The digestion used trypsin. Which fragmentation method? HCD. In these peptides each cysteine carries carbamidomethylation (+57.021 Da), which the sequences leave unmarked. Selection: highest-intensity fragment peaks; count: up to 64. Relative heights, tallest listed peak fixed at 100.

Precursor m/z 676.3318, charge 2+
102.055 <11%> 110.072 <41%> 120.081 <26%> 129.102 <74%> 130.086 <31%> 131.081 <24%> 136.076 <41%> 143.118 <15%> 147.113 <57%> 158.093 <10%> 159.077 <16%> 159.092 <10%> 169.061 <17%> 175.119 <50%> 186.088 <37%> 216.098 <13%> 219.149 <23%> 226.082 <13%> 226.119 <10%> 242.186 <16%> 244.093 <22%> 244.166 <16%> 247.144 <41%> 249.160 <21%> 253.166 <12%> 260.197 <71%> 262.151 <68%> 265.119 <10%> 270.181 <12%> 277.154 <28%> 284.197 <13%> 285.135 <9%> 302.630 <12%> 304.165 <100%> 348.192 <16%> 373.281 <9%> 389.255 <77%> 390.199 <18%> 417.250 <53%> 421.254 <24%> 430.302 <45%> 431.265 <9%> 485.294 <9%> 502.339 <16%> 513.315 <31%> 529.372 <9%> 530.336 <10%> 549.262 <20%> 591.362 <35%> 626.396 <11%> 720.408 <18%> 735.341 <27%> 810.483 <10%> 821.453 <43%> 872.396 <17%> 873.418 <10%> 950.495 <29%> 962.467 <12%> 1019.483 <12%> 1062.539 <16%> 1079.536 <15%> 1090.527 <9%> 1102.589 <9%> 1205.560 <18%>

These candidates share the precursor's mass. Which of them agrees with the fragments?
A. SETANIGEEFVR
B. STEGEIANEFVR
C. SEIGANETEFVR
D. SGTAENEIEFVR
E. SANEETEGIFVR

Answer: E
Count the b and y ions that match: 2 for A, 2 for B, 2 for C, 2 for D and 8 for E.

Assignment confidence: 0.90
What each peak is:
ion	m/z
immonium E	102.055
immonium F	120.081
a2	131.081
y1-NH3	158.093
b2	159.077
y1	175.119
y3	421.254
y5	591.362
y6	720.408
y7	821.453
y8	950.495
y9	1079.536